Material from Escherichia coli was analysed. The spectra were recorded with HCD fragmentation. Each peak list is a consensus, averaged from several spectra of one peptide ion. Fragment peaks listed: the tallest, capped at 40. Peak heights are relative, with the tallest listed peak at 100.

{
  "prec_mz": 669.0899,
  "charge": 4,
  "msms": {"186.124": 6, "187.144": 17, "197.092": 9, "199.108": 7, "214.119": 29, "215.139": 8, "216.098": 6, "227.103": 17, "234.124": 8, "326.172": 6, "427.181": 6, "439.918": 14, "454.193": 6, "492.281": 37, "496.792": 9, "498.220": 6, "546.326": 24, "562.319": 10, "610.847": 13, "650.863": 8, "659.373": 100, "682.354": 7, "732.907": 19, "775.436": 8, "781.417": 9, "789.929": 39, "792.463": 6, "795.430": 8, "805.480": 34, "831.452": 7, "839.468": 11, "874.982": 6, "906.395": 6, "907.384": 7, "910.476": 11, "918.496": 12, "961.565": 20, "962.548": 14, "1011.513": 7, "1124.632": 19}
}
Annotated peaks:
186.124,int(VN-CO)
187.144,int(TL-CO)
199.108,int(PE-CO)
214.119,int(VN)
215.139,int(TL)
227.103,int(PE)
326.172,int(PEV)
439.918,y12^3
496.792,y9^2
546.326,y10^2
610.847,y11^2
650.863,y12-NH3^2
659.373,y12^2
732.907,y13^2
775.436,y7-NH3
781.417,y14-NH3^2
789.929,y14^2
792.463,y7
839.468,y15^2
874.982,y16^2
907.384,b9-H2O
918.496,y17^2
First choice: YSDNGSTLSAVNFPEVSLPLHGGRR (confidence 0.90)